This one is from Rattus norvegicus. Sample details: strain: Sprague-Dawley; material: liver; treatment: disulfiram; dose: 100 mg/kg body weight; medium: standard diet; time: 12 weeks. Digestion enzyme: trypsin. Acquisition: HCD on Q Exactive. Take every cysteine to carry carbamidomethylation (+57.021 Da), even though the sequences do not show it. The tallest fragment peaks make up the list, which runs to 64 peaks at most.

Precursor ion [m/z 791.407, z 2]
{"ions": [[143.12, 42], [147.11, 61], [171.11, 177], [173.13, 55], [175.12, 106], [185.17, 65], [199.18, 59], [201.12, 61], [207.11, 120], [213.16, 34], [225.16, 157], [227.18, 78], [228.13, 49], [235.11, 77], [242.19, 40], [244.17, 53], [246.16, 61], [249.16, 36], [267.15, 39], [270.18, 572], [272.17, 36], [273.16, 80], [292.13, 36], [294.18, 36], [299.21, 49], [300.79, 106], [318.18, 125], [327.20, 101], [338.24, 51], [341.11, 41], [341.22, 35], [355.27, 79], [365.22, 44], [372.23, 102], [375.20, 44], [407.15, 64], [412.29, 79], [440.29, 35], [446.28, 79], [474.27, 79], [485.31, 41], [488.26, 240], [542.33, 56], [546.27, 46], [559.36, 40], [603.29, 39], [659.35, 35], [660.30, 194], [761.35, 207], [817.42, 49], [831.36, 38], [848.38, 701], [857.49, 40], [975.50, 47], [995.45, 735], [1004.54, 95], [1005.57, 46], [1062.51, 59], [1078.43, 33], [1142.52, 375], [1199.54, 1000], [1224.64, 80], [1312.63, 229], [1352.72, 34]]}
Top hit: LGVLGFFSTGDQNAR (99%)
Modifications: none | Elemental formula: C70H108N20O22 | Calculated mass: 1580.7947 Da | Bonds covered: 12 of 14 | Order taken from the database: L1-G2, Q12-N13
Fragment ions:
y1 +R: 175.12
y2 +A: 246.16
y4 +QN: 488.26
y5 +D: 603.29
y6 +G: 660.30
y7 +T: 761.35
y8 +S: 848.38
y9 +F: 995.45
y10 +F: 1142.52
y11 +G: 1199.54
y12 +L: 1312.63
b2 +LG: 171.11
b3 +V: 270.18
b5 +LG: 440.29
y8-NH3: 831.36
a2: 143.12
a3: 242.19
a5: 412.29
int. VL-CO: 185.17
int. FS-CO: 207.11
int. VL: 213.16
int. FS: 235.11
int. LGF: 318.18
int. GVLG: 327.20